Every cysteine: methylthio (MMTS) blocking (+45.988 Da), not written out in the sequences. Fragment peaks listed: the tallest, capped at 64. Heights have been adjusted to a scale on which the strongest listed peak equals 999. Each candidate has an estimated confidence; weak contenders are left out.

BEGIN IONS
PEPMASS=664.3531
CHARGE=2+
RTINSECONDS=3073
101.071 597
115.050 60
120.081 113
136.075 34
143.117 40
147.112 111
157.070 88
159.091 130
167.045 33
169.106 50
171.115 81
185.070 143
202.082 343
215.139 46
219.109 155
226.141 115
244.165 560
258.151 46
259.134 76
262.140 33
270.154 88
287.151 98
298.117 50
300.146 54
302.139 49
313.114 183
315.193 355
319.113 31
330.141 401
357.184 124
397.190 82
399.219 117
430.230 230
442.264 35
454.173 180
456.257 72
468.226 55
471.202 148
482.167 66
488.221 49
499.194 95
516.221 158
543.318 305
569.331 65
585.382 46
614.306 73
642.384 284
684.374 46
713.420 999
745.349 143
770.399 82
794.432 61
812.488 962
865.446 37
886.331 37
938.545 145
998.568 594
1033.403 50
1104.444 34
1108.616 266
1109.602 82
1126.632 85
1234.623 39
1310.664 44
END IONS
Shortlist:
#1 SNQWVAVIDAPK - 50%
#2 SNQWVAVLDAPK - 50%
I/L variants: identical fragment masses.
Marked peaks (first sequence): 713.420 y7, 812.488 y8, 101.071 imm Q, 998.568 y9, 244.165 y2, 330.141 b3, 202.082 b2, 543.318 y5, 642.384 y6, 1108.616 y10-H2O, 430.230 y4, 313.114 b3-NH3, 516.221 b4, 159.091 imm W, 147.112 y1, 499.194 b4-NH3, 1126.632 y10, 1109.602 y10-NH3, 456.257 internal WVAV

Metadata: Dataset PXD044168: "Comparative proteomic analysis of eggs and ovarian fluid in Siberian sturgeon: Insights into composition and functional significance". This sample is of Acipenser baerii origin. Digestion protease: trypsin. Mass spectrometer: Orbitrap Exploris 480.